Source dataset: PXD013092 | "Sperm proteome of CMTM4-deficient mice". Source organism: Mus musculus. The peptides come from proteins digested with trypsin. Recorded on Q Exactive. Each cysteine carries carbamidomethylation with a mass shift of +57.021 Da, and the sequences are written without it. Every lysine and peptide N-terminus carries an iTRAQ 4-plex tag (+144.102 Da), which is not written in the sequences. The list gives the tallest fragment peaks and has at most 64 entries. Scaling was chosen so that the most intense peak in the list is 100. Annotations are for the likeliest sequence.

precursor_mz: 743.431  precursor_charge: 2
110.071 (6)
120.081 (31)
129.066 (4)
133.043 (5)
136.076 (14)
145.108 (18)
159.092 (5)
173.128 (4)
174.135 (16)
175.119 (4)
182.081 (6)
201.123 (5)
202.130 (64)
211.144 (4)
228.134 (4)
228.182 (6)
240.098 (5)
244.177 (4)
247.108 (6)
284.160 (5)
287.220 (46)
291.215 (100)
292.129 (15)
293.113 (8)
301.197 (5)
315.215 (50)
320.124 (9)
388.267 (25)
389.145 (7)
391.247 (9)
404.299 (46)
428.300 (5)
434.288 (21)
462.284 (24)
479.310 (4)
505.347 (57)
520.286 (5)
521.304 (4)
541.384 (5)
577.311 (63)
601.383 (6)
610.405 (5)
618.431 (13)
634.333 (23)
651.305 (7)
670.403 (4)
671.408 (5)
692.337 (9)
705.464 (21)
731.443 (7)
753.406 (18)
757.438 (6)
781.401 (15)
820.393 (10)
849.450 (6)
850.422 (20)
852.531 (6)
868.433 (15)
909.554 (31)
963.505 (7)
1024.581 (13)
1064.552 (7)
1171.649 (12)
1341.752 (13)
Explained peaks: {"291.215": "y1 +K", "404.299": "y2 +L", "505.347": "y3 +T", "618.431": "y4 +I", "705.464": "y5 +S", "852.531": "y6 +F", "909.554": "y7 +G", "1024.581": "y8 +N(+0.98)", "1171.649": "y9 +F", "202.130": "b1 +G", "315.215": "b2 +I", "462.284": "b3 +F", "577.311": "b4 +N(+0.98)", "634.333": "b5 +G", "781.401": "b6 +F", "868.433": "b7 +S", "850.422": "b7-18", "963.505": "b8-18", "1064.552": "b9-18", "174.135": "a1", "287.220": "a2", "434.288": "a3", "753.406": "a6", "173.128": "int(SI-28)", "201.123": "int(SI)", "292.129": "int(GFS)", "320.124": "int(FN(+0.98)G)", "120.081": "imm F", "145.108": "whole tag"}
Rank 1: GIFN(+0.98)GFSITLK, 0.99
Molecular formula: C65[13C]6H112N14[15N]2O18
Share of listed intensity explained: 77%
Bond coverage: 10 of 10
From protein: Solute carrier family 25 member 3 (Slc25a3, Q8VEM8)
Position in protein: 97-107
Taxon: Mus musculus
Precursor neutral mass: 1484.847 Da
Order not shown by the fragments: none